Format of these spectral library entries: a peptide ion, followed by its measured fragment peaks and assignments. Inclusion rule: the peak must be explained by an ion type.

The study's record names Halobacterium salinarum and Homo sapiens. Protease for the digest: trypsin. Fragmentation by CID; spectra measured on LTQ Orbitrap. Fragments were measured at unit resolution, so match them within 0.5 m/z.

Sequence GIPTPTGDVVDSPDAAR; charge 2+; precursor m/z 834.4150
529.23	2	y5+
616.26	12	y6+
650.31	18	y13++
731.31	4	y7+
740.36	18	y15-H2O++
749.27	100	y15++
929.38	2	y9+
937.40	1	b10+
1052.29	3	b11+
1299.41	10	y13+
1300.56	1	y13+ M+1
Confidence: 99%

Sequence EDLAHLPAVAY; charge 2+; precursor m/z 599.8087
181.91	8	y1+
253.03	13	y2+
428.99	3	b4+
509.17	27	b10++
520.03	3	y5+
590.76	24	parent-H2O++
679.11	6	b6+
928.47	20	b9-H2O+
946.30	100	b9+
999.26	8	b10-H2O+
1017.35	26	b10+
Confidence: 95%

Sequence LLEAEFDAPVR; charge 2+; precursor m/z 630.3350
199.06	7	a2+
227.02	16	b2+
356.18	7	b3+
371.19	78	y3+
427.09	12	b4+
442.23	69	y4+
443.11	3	y4+ M+1
517.15	12	y9++
556.10	29	b5+
557.23	51	y5+
621.15	16	parent-H2O++
703.17	21	b6+
704.26	98	y6+
705.12	3	y6+ M+1
818.16	38	b7+
833.30	57	y7+
871.25	7	b8-H2O+
889.20	44	b8+
890.22	3	b8+ M+1
904.37	65	y8+
905.46	3	y8+ M+1
1015.33	5	y9-H2O+
1033.45	100	y9+
1034.43	4	y9+ M+1
1085.28	10	b10+
Confidence: 99%

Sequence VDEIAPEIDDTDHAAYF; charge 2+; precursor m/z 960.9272
329.09	4	y2+
344.01	2	b3+
429.03	6	a4+
457.03	3	b4+
500.12	3	a5+
510.04	3	b5-H2O+
528.11	10	b5+
697.34	4	y12++
732.84	2	y13++
754.18	2	b7+
853.71	5	y15++
867.20	6	b8+
869.26	9	b16-H2O++
878.32	50	b16++
939.23	4	y8+
940.13	2	y8+ M+1
1054.27	8	y9+
1055.34	3	y9+ M+1
1167.32	3	y10+
1375.33	3	y12-H2O+
1376.34	2	y12-H2O+ M+1
1393.42	100	y12+
1394.45	36	y12+ M+1
1464.44	23	y13+
1465.43	14	y13+ M+1
1592.50	24	b15+
1593.54	16	b15+ M+1
Confidence: 99%